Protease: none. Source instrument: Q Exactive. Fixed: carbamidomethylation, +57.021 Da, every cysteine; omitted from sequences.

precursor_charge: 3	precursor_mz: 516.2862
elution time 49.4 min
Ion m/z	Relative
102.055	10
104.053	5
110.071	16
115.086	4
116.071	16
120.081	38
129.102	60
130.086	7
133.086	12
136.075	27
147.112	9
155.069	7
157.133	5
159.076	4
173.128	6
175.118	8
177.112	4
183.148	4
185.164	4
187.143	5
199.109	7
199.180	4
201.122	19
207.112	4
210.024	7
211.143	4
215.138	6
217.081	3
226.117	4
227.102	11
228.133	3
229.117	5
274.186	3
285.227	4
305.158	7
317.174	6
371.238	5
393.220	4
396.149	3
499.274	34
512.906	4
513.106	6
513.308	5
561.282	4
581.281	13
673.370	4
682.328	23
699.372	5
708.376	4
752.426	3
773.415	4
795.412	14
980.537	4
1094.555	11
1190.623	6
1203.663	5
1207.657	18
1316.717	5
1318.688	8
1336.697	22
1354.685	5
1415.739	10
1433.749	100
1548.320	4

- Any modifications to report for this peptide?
  None.

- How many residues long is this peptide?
  The peptide is 14 residues long.

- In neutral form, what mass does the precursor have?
  It is 1545.837 Da, since (m/z − 1.00728) × 3 gives that value.

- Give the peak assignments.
  175.12 [y1], 393.22 [y3], 581.28 [y5], 682.33 [y6], 795.41 [y7], 980.54 [y9], 1207.66 [y11], 1336.70 [y12], 1433.75 [y13], 211.14 [b2], 752.43 [b7], 305.16 [y2-17], 1190.62 [y11-17], 1318.69 [y12-18], 1415.74 [y13-18], 708.38 [y13-18^2], 183.15 [a2], 159.08 [int. TG], 187.14 [int. LT-28], 199.11 [int. PE-28], 215.14 [int. LT], 227.10 [int. PE], 228.13 [int. LN], 102.06 [imm. E], 104.05 [imm. M], 120.08 [imm. F]

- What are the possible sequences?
  IPELNGKLTGMAFR (confident)